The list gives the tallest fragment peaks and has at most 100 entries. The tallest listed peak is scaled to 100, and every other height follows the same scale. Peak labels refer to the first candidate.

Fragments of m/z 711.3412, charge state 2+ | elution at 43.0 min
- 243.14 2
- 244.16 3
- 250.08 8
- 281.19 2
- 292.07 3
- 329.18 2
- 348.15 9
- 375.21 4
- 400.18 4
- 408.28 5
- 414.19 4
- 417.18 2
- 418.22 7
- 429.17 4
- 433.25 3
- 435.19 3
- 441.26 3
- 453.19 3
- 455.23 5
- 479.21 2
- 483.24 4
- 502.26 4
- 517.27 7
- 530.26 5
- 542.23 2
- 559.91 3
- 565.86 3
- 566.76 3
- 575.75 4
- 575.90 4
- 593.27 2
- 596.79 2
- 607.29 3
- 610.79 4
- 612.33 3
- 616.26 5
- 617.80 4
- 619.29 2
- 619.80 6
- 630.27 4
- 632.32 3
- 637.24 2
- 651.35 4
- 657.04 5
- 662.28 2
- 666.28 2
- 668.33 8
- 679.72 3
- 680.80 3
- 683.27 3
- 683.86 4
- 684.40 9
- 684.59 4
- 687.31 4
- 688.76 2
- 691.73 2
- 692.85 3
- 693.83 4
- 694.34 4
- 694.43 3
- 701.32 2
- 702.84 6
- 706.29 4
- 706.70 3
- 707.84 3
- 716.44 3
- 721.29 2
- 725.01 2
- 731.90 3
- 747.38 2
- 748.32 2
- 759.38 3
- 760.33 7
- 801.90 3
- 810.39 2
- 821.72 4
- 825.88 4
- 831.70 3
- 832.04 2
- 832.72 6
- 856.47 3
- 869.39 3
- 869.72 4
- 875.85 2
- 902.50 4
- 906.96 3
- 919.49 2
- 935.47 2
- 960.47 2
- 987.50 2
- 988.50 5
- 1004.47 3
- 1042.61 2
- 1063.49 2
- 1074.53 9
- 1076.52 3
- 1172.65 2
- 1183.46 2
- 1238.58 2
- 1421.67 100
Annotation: 348.15 [b3]; 417.18 [b4-18]; 418.22 [y3]; 435.19 [b4]; 530.26 [b5-18]; 610.79 [y10-17^2+]; 619.29 [y10^2+]; 702.84 [parent-17^2+]; 759.38 [y6]; 987.50 [y8]; 1004.47 [b9]; 1074.53 [y9]; 1421.67 [parent]
Shortlist: {"SPYSIDQNVWGR": 0.90}
Mods: none
Chemical formula: C63H92N18O20
Precursor mass error: -4.0 ppm
Intensity explained: 35%
Backbone bonds with an ion: 5 of 11

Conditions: Protein digestion was performed with trypsin.